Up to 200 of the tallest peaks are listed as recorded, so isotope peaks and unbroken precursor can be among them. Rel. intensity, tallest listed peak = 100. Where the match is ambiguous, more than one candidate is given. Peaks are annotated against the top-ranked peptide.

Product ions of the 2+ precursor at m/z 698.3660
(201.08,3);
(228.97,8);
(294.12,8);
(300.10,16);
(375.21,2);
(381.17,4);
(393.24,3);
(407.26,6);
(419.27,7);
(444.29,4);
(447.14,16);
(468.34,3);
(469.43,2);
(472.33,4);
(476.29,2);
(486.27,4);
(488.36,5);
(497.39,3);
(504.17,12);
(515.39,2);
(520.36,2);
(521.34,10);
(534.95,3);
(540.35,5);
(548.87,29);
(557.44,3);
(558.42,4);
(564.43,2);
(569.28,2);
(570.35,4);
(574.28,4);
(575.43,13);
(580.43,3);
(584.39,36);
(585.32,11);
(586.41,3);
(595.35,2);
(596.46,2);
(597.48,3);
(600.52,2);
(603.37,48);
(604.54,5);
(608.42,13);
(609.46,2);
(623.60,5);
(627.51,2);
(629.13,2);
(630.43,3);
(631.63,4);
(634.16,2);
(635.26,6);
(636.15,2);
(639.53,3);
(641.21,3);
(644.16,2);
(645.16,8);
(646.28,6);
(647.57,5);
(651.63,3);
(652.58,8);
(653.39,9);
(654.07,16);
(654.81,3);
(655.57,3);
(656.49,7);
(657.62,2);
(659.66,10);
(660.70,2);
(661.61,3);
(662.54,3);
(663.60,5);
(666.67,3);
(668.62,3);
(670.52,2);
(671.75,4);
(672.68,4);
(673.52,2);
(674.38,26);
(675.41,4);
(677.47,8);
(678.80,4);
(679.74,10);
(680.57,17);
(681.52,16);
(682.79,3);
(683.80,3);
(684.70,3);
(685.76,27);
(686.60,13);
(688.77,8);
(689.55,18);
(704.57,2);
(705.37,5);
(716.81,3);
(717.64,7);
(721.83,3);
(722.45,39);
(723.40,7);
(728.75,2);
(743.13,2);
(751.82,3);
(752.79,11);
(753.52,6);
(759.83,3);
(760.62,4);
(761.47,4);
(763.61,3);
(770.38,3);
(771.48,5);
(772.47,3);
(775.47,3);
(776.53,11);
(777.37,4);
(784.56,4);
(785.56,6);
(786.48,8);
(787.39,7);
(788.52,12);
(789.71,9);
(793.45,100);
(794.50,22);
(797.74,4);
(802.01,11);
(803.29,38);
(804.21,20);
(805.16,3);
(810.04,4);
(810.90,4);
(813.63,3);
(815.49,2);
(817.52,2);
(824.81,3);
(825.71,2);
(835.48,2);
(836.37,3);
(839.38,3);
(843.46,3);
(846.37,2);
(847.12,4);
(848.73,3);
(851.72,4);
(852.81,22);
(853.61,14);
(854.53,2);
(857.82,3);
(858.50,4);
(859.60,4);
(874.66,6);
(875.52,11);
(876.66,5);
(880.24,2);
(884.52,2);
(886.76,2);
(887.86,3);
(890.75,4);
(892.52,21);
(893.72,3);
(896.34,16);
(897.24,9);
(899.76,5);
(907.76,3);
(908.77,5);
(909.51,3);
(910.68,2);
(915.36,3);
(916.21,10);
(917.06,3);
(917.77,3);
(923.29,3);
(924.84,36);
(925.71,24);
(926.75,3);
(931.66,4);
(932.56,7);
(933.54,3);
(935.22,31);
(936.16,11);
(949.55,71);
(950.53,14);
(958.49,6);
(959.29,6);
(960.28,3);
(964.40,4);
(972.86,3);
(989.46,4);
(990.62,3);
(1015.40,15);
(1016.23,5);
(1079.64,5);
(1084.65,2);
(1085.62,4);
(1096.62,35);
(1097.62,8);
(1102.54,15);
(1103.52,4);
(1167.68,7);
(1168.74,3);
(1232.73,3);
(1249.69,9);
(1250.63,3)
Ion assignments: {"294.12": "y2 +FK", "407.26": "y3 +L", "521.34": "y4 +N", "608.42": "y5 +S", "722.45": "y6 +N", "793.45": "y7 +A", "892.52": "y8 +V", "949.55": "y9 +G", "1096.62": "y10 +F", "548.87": "y10++", "1167.68": "y11 +A", "584.39": "y11++", "300.10": "b3 +DLA", "504.17": "b5 +FG", "603.37": "b6 +V", "674.38": "b7 +A", "788.52": "b8 +N", "989.46": "b10 +SN", "1102.54": "b11 +L", "1249.69": "b12 +F", "775.47": "y7-H2O", "486.27": "b5-H2O", "770.38": "b8-H2O", "419.27": "a4", "476.29": "a5", "447.14": "b4 or y8++", "875.52": "b9 or y8-NH3", "689.55": "p-H2O++", "604.54": "b6 iso1", "609.46": "y5 iso1", "675.41": "b7 iso1", "723.40": "y6 iso1", "794.50": "y7 iso1", "893.72": "y8 iso1", "950.53": "y9 iso1", "990.62": "b10 iso1", "1097.62": "y10 iso1", "1103.52": "b11 iso1", "1168.74": "y11 iso1", "1250.63": "b12 iso1"}
Top hit: DLAFGVANSNLFK
Match confidence: 99%
Modifications: none
Molecular formula: C64H98N16O19
Monoisotopic mass: 1394.7194 Da
Precursor error: -1.4 ppm
Intensity explained: 42%
Bond coverage: 11 of 12

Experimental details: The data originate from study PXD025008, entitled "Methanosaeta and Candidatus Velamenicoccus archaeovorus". The sample: run type: fraction series; organism: Methanosaeta and Candidatus Velamenicoccus archaeovorus (enrichment culture); material: cells; medium: methanogenic medium with limonene as carbon source; extract: 10 000 S pellet (10kS cells); fraction: gel slice 10. For digestion, trypsin was used. Instrument: LTQ Orbitrap Velos, CID. MS2 resolution: low (0.5 m/z tolerance).